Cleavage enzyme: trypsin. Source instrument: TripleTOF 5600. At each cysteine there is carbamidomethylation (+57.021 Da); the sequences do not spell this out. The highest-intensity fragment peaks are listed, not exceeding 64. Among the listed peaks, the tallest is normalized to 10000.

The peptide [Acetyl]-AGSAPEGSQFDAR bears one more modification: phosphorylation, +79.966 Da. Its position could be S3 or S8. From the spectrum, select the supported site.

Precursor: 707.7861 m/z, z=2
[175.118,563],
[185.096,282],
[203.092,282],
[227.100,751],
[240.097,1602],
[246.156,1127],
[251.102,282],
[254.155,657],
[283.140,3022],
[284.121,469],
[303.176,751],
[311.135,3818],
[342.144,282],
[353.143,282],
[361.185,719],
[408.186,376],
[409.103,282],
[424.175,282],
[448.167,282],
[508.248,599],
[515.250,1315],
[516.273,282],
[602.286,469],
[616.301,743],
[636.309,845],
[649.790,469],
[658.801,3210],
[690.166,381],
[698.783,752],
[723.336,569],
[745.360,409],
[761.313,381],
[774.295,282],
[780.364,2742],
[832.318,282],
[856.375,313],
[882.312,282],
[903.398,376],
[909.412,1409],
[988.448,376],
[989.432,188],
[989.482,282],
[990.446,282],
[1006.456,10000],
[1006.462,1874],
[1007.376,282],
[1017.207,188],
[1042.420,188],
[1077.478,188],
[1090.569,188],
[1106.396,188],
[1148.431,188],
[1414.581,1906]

The ions y7 at 780.364, y8 at 909.412 and y9 at 1006.456 fit S3 and not S8. The modification lies on S3, hence [Acetyl]-AGS[Phospho]APEGSQFDAR.

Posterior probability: 99%
Interpreted peaks:
175.118	y1
227.100	internal PE
240.097	b3-H3PO4
246.156	y2
284.121	internal PEG
311.135	b4-H3PO4
361.185	y3
408.186	b5-H3PO4
508.248	y4
636.309	y5
658.801	precursor-H3PO4 2+
698.783	precursor-H2O 2+
723.336	y6
780.364	y7
909.412	y8
988.448	y9-H2O
989.432	y9-NH3
1006.456	y9
1077.478	y10